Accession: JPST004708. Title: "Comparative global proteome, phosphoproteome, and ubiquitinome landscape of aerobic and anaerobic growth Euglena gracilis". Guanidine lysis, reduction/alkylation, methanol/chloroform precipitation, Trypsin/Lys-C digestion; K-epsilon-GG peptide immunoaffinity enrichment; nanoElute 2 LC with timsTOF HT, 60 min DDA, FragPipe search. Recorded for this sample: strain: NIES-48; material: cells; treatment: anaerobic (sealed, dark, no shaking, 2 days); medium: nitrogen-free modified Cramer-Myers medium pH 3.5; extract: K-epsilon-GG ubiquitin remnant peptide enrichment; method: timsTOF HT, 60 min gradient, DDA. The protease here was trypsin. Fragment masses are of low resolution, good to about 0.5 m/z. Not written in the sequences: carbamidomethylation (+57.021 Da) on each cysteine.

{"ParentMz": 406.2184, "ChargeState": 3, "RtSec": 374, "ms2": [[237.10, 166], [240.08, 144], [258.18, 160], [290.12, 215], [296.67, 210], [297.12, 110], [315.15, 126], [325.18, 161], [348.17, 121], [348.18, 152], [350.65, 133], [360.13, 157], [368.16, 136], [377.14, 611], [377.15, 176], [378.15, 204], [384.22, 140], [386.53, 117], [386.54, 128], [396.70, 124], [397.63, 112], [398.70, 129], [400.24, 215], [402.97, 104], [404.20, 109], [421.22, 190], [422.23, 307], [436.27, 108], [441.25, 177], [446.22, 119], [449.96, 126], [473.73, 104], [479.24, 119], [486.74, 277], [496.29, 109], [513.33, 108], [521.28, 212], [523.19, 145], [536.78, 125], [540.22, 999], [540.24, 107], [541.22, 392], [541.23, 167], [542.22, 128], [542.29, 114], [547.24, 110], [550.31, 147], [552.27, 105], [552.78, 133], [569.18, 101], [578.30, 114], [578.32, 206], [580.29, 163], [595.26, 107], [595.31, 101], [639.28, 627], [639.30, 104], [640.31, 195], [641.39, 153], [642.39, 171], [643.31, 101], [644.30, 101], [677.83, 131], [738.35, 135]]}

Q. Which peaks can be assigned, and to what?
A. y2 +DR 290.12, y3 +S 377.14, y4 +Y 540.22, y5 +V 639.28, y6 +V 738.35, b2 +HV 237.10, b3 +K[+114.0429] 479.24, b4 +V 578.32

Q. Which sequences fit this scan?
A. HVK[+114.0429]VVYSDR
Certainty: 0.99

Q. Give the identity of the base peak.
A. The peak at m/z 540.22 belongs to y4, i.e. the last 4 residues (YSDR), charge 1+.

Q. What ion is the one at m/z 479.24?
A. The signal at m/z 479.24 is annotated b3: the first 3 residues (HVK), charge 1+.

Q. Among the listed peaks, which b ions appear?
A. b2, b3 and b4.

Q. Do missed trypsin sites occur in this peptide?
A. Zero missed sites.